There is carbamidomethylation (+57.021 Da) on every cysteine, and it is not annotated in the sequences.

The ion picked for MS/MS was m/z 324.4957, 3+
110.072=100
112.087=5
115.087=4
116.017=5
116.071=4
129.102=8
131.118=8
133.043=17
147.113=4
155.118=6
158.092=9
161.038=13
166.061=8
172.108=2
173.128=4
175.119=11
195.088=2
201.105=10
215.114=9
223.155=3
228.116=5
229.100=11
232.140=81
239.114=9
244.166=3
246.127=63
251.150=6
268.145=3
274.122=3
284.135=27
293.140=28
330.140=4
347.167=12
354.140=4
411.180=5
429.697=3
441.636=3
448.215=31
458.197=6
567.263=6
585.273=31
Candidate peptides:
* ICIHTN(deam)GR 0.99
Modified residues: deamidation on N6; Elemental formula: C39H66N14O13S; Calculated monoisotopic mass: 970.4654 Da; Error: -0.2 ppm; Share of listed intensity explained: 81%; Bond coverage: 7 of 7; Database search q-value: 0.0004; Observed mass: 970.465 Da; Residues whose order the peaks leave open: none
Matched peaks:
110.072=100 <Imm-H>
112.087=5 <Imm-R-NH3>
115.087=4 <n/a>
116.017=5 <n/a>
116.071=4 <n/a>
129.102=8 <n/a>
131.118=8 <n/a>
133.043=17 <Imm-C(cam)>
147.113=4 <n/a>
155.118=6 <n/a>
158.092=9 <y1-NH3>
161.038=13 <n/a>
166.061=8 <n/a>
172.108=2 <n/a>
173.128=4 <n/a>
175.119=11 <y1>
195.088=2 <n/a>
201.105=10 <n/a>
215.114=9 <y2-NH3>
223.155=3 <IH-CO internal>
228.116=5 <n/a>
229.100=11 <n/a>
232.140=81 <y2>
239.114=9 <HT internal>
244.166=3 <n/a>
246.127=63 <a2>
251.150=6 <IH internal>
268.145=3 <n/a>
274.122=3 <b2>
284.135=27 <y5-H2O++>
293.140=28 <y5++>
330.140=4 <y3-NH3>
347.167=12 <y3>
354.140=4 <HTN(deam) internal>
411.180=5 <CIH internal>
429.697=3 <y7++>
441.636=3 <n/a>
448.215=31 <y4>
458.197=6 <n/a>
567.263=6 <y5-H2O>
585.273=31 <y5>

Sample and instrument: Derived from Rattus norvegicus. Conditions of this sample: method: nanoLC-MS/MS, data-dependent acquisition, label-free. Digestion protease: trypsin.